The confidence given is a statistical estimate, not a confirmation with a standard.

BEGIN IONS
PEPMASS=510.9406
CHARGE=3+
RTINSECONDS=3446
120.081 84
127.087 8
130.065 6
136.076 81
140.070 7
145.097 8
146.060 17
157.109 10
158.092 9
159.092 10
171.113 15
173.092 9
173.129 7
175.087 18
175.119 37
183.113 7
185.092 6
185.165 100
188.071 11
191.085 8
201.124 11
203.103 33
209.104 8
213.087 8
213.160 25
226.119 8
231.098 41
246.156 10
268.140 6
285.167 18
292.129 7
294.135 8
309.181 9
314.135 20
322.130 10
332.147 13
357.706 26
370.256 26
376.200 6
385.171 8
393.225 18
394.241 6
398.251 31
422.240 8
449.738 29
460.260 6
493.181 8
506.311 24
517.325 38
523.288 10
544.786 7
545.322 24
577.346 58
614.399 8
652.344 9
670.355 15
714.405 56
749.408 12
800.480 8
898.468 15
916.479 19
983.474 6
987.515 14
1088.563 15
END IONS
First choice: IVTETAW(+15.99)HALFAR
How sure: fairly high
Formula: C71H107N19O19; Calculated monoisotopic mass: 1529.7991 Da; Precursor mass error: +0.6 ppm; Intensity explained: 58%; Bonds covered: 10 of 12; Source protein: phosphoenolpyruvate carboxykinase (ATP) (PTSG_03233, F2U4L5); Measured neutral mass: 1529.800 Da
Matched peaks: 120.081 -> imm. F, 145.097 -> internal-TA-CO, 157.109 -> y1-H2O, 158.092 -> y1-NH3, 159.092 -> imm. W, 173.092 -> internal-TA, 173.129 -> internal-VT-CO, 175.119 -> y1, 183.113 -> internal-VT-H2O, 185.165 -> a2, 201.124 -> internal-VT, 203.103 -> internal-TE-CO, 209.104 -> internal-HA, 213.087 -> internal-TE-H2O, 213.160 -> b2, 231.098 -> internal-TE, 246.156 -> y2, 314.135 -> internal-TET-H2O, 332.147 -> internal-TET, 357.706 -> y6++, 376.200 -> y3-NH3, 393.225 -> y3, 506.311 -> y4, 544.786 -> y9++, 577.346 -> y5, 714.405 -> y6, 916.479 -> y7, 987.515 -> y8, 1088.563 -> y9

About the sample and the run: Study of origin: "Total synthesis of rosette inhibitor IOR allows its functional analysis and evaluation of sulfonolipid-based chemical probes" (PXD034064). The digesting enzyme was trypsin.